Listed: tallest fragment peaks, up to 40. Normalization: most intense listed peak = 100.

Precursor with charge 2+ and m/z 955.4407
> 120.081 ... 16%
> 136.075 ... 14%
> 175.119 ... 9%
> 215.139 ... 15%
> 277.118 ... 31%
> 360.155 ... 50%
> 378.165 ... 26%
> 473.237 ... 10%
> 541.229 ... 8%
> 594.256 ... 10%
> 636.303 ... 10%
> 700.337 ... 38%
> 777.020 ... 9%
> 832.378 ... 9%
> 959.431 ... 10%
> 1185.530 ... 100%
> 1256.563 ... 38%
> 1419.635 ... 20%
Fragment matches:
* 175.119 = y1+
* 700.337 = y6+
* 959.431 = y8+
* 1185.530 = y10+
* 1256.563 = y11+
* 1419.635 = y12+
* 277.118 = b2+
* 378.165 = b3+
* 360.155 = b3-H2O+
* 473.237 = b4-H2O+
* 636.303 = b5-H2O+
* 215.139 = int(TI)
* 120.081 = Imm-F
* 136.075 = Imm-Y
Assignment: FETIYAPEQMPGQQDR, 0.99
Modifications: none; Molecular formula: C83H124N22O28S; Monoisotopic mass: 1908.8676 Da; Error: -0.4 ppm; Protein: Protein-methionine-sulfoxide reductase catalytic subunit MsrP (msrP, Q8XB74); Species: Escherichia coli; Order not fixed by the main ion series: F1-E2, P7-E8, Q9-M10, P11-D15

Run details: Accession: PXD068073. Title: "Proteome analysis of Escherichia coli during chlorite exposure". The origin of the sample is Escherichia coli. Digestion: trypsin. Data acquired on Orbitrap Astral.